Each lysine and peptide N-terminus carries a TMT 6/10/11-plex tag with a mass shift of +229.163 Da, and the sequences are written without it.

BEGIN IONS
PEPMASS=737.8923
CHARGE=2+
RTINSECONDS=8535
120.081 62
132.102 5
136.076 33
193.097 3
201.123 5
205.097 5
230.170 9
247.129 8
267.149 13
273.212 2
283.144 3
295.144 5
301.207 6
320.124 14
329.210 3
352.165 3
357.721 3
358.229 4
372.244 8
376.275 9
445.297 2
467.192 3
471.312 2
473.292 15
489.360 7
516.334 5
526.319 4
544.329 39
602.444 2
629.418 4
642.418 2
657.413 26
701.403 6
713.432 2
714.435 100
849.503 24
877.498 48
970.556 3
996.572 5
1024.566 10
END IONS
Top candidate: AATALGYFFGDI
Confidence: 99%
Modifications: only the fixed ones
Mass error: -0.4 ppm
Explained intensity: 89%
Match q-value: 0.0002
Protein: C11.1, isoform A (c11.1, Q9W350)
Residues: 1731-1742
Organism: Drosophila melanogaster
Ion assignments: imm(F) at 120.081, y1 at 132.102, imm(Y) at 136.076, int. FG at 205.097, cleaved tag at 230.170, y2 at 247.129, int. FF-CO at 267.149, a1 at 273.212, int. FF at 295.144, b1 at 301.207, int. FGD at 320.124, int. FFG at 352.165, b2 at 372.244, a3 at 445.297, int. FFGD at 467.192, b3 at 473.292, a4 at 516.334, b4-H2O at 526.319, b4 at 544.329, a5 at 629.418, b5 at 657.413, b6 at 714.435, a7 at 849.503, b7 at 877.498, a8 at 996.572, b8 at 1024.566

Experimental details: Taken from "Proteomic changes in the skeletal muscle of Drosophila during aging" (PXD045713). Derived from Drosophila melanogaster. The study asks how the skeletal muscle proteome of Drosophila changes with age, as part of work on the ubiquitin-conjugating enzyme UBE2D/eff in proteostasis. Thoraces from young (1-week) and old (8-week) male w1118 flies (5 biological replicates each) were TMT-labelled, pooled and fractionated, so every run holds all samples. Sample conditions: run type: fraction series; strain: w1118; material: thorax (skeletal muscle), male; mixed conditions: age 1 week and 8 weeks; fraction: 11. Digestion protease: trypsin. MS2 spectra: HCD, acquired on Orbitrap Fusion.